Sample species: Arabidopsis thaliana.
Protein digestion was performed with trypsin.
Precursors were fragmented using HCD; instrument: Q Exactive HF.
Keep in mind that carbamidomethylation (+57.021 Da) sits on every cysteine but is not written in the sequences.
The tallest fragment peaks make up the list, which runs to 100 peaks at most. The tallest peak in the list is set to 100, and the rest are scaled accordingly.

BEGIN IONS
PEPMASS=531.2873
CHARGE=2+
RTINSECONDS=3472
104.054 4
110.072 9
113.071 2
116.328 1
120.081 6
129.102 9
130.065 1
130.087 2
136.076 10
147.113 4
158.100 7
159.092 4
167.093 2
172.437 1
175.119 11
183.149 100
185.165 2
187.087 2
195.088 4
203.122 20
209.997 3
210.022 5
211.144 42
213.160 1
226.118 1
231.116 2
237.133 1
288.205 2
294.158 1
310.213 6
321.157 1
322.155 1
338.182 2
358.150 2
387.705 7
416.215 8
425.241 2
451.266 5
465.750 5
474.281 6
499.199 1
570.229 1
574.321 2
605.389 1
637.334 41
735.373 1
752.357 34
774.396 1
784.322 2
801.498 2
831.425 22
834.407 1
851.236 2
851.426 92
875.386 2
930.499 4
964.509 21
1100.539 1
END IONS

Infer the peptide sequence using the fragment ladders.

The precursor at m/z 531.2873, charge 2+, has a neutral mass of 1060.560 Da.

y-ion series, C-terminus onward, starting at 19.018 (water plus a proton):
y1 175.119: +156.101 = R
y2 338.182: +163.063 = Y
y3 451.266: +113.084 = L/I
y 637.334: +186.068 = a gap that fits W, or A + D, or E + G (order open)
y 752.357: +115.023 = D
y 851.426: +99.069 = V
y 964.509: +113.083 = L/I
The whole peptide (MH+) lies 97.06 above the last y ion, matching P

Starting from a proton (1.007), the b series reads from the N-terminus:
b2 211.144: +210.137 = a gap that fits L/I + P (order open)
b3 310.213: +99.069 = V
b4 425.241: +115.028 = D

These steps get as far as PLVD[186.068]LYR, leaving the gaps open. Mass does not tell L from I, so L stands for either.

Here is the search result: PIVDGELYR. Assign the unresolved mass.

The gap of 186.068 is GE, calculated 186.064.
Its calculated mass is 1060.555 Da, and the precursor gives 1060.560.

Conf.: 99%
Fragment assignments: 136.076: Imm-Y, 175.119: y1, 183.149: a2, 185.165: internal-IV-CO, 211.144: b2, 213.160: internal-IV, 310.213: b3, 321.157: y2-NH3, 338.182: y2, 425.241: b4, 451.266: y3, 637.334: y5, 752.357: y6, 851.426: y7, 964.509: y8